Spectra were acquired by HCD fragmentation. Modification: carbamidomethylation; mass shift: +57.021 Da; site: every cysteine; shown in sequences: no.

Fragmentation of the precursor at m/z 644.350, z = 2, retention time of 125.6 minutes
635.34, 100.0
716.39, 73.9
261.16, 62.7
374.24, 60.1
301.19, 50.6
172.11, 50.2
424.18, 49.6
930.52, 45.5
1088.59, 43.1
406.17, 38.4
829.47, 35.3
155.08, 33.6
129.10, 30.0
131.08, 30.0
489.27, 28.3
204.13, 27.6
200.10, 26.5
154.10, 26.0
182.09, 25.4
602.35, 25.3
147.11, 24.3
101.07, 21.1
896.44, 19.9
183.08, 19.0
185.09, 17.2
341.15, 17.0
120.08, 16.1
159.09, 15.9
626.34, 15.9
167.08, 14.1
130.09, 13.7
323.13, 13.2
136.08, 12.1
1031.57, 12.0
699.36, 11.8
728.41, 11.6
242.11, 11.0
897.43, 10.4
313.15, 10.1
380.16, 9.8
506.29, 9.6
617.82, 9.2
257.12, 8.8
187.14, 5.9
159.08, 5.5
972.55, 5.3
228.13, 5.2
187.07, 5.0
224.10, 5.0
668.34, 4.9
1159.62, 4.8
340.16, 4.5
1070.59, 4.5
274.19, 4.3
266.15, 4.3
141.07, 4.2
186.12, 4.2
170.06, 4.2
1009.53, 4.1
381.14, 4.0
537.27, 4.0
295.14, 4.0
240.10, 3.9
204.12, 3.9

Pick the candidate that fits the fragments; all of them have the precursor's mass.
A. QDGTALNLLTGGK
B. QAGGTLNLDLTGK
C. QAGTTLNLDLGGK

C fits best. Tally of matched b and y ions: 4 for A, 7 for B and 13 for C.

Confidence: high
Identified fragments: 147.11 y1 | 204.13 y2 | 261.16 y3 | 374.24 y4 | 489.27 y5 | 602.35 y6 | 716.39 y7 | 829.47 y8 | 930.52 y9 | 1031.57 y10 | 1088.59 y11 | 200.10 b2 | 257.12 b3 | 129.10 y1-H2O | 130.09 y1-NH3 | 186.12 y2-H2O | 699.36 y7-NH3 | 1070.59 y11-H2O | 182.09 b2-H2O | 183.08 b2-NH3 | 240.10 b3-NH3 | 340.16 b4-H2O | 341.15 b4-NH3 | 668.34 b7-H2O | 896.44 b9-H2O | 897.43 b9-NH3 | 1009.53 b10-H2O | 101.07 a1 | 172.11 a2 | 635.34 precursor-H2O++ | 131.08 int(GT-CO) | 141.07 int(GT-H2O) | 159.08 int(GT) | 228.13 int(LN)